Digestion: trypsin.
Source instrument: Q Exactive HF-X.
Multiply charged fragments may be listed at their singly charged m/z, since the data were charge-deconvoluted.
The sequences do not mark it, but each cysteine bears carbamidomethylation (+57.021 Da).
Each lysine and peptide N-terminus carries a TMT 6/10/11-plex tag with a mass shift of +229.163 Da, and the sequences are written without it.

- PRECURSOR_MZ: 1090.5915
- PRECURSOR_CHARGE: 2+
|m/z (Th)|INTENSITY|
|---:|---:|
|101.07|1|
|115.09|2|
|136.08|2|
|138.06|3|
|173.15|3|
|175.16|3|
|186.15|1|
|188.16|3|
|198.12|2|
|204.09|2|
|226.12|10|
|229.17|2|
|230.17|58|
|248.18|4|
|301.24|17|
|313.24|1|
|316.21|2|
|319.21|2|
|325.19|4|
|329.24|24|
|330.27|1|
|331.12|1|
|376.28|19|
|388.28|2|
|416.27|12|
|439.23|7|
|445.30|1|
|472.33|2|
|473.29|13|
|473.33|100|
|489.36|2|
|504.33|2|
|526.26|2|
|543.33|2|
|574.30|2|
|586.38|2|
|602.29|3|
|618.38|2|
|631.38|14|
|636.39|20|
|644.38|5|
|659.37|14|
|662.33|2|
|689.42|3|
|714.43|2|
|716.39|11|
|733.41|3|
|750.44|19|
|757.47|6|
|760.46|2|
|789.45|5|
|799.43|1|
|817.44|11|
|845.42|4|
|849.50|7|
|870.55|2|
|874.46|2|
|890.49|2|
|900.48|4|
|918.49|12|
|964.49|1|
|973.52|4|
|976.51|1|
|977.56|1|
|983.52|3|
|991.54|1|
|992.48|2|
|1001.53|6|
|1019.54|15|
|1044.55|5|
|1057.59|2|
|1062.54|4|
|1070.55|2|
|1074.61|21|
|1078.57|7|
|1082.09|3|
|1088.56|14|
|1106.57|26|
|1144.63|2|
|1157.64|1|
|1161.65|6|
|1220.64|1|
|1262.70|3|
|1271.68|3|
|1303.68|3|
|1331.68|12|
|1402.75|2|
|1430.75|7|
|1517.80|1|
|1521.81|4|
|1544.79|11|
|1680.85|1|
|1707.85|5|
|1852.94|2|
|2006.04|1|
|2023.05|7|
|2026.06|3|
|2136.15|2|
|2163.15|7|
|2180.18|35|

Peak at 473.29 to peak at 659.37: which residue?
The match is tryptophan (W): gap 186.08, residue mass 186.08.

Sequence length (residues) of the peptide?
16 residues.

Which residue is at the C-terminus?
It is lysine (K).

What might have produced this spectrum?
VSGWGTTTSPQVNYPK - 99%

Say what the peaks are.
y2 = 473.33; whole tag = 230.17; precursor = 2180.18; b9 = 1106.57; b1 = 329.24; y7 = 1074.61; y3 = 636.39; y1 = 376.28; y4 = 750.44; a1 = 301.24; b8 = 1019.54; b9-18 = 1088.56; b4 = 659.37; a4 = 631.38; b3 = 473.29; b2 = 416.27; b7 = 918.49; b11 = 1331.68; b5 = 716.39; b6 = 817.44; b13 = 1544.79; int. PQ = 226.12; a9 = 1078.57; int. PQVN = 439.23; y5 = 849.50; b12 = 1430.75; b8-18 = 1001.53; y8 = 1161.65; b14 = 1707.85; a6 = 789.45; int. PQV = 325.19; b7-18 = 900.48; y12 = 1521.81; y9 = 1262.70; int. PQVNY = 602.29; y4-17 = 733.41; a11 = 1303.68; a7 = 890.49; a12 = 1402.75; Imm-Y = 136.08; y8-17 = 1144.63; y7-17 = 1057.59; int. PQ-28 = 198.12; a2 = 388.28; y3-18 = 618.38; a3 = 445.30; a8 = 991.54; y6 = 977.56; b6-18 = 799.43; Imm-Q = 101.07